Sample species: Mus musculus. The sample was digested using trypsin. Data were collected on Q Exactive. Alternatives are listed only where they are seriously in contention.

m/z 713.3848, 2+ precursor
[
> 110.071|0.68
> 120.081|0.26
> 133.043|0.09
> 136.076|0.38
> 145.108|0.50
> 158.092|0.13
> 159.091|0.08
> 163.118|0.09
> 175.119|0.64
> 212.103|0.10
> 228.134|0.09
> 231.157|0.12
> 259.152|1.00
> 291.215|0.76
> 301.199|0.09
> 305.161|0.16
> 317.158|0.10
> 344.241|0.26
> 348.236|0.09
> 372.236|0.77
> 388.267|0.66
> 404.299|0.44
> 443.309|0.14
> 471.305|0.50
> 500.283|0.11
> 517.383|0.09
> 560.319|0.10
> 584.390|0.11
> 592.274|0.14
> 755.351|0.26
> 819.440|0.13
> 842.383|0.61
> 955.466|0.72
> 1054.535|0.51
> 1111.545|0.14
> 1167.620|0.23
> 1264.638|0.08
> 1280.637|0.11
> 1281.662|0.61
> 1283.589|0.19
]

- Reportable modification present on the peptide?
  Yes, modified as follows: an iTRAQ 4-plex tag on the N-terminus.

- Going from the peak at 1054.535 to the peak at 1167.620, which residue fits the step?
  The gap amounts to 113.085; the matching residue is leucine or isoleucine (L/I) at residue mass 113.084.

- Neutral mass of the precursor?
  (m/z − 1.00728) × 2 = 1424.755 Da.

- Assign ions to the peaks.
  imm. F	120.081
tag ion	145.108
y1-NH3	158.092
y1	175.119
a1	231.157
b1	259.152
y2-NH3	305.161
a2	344.241
b2	372.236
a3	443.309
b3	471.305
b4	584.390
y7	755.351
y8	842.383
y9	955.466
y10	1054.535
y11	1167.620

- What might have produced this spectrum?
  * [+144.1021]-NIVLSGGSTMFR [0.99]

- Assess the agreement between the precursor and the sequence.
  The m/z calculates to 713.3857, so the error is -1.2 ppm.

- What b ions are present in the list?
  b1, b2, b3 and b4.

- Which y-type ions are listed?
  y1, y7, y8, y9, y10 and y11.

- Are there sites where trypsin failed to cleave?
  No missed cleavages.